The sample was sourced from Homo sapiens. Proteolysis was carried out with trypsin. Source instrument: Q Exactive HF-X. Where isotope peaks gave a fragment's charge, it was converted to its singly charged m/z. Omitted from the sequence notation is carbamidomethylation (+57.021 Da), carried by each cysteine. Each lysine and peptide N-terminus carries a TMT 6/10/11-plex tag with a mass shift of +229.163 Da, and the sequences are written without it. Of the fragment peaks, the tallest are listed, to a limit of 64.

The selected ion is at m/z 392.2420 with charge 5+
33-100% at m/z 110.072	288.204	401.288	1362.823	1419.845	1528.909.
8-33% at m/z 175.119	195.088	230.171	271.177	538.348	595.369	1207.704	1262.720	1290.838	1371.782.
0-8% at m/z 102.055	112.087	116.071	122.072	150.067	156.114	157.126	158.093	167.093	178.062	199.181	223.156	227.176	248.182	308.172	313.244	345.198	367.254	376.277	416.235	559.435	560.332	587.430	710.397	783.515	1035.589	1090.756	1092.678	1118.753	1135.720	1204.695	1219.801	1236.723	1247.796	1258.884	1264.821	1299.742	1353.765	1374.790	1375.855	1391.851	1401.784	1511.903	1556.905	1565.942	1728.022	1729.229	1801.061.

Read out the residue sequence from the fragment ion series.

The neutral mass of the precursor (m/z 392.2420, 5+) is 1956.174 Da.

The y ions, taken from the C-terminus, build up from water plus a proton (19.018):
y1 175.119: +156.101 = R
y2 288.204: +113.085 = L/I
y3 401.288: +113.084 = L/I
y4 538.348: +137.060 = H
y5 595.369: +57.021 = G
y6 710.397: +115.028 = D
Gap from the last y ion to MH+: 1246.78 = a gap (residues unknown)

b series, N-terminal end first, starting from the mass of a proton (1.007):
b1 587.430: +586.423 = K(+229.16) with the terminal +229.16
b? 1118.753: +531.323 = a gap (residues unknown)
b? 1247.796: +129.043 = E
b? 1362.823: +115.027 = D
b? 1419.845: +57.022 = G
b? 1556.905: +137.060 = H
Beyond the last b ion, up to the whole peptide (MH+, less water): 382.27 = a gap (residues unknown)

What the steps support is K[531.323]EDGHLLR; they leave the rest open. L = Leu or Ile.

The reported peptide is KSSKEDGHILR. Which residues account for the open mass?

Gap 531.323 -> SSK[+229.1629] (531.322)
The peptide's calculated mass is 1956.172 Da.

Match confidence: confident, 99%
Marked peaks:
- 1362.823: b6
- 110.072: imm H
- 1419.845: b7
- 401.288: y3
- 288.204: y2
- 1528.909: a8
- 175.119: y1
- 230.171: intact tag
- 595.369: y5
- 538.348: y4
- 195.088: internal GH
- 271.177: y2-NH3
- 1247.796: b5
- 1219.801: a5
- 1556.905: b8
- 1118.753: b4
- 1090.756: a4
- 158.093: y1-NH3
- 167.093: internal GH-CO
- 559.435: a1
- 199.181: internal IL-CO
- 1391.851: a7
- 102.055: imm E
- 587.430: b1
- 227.176: internal IL
- 710.397: y6
- 112.087: imm R-NH3
- 308.172: internal GHI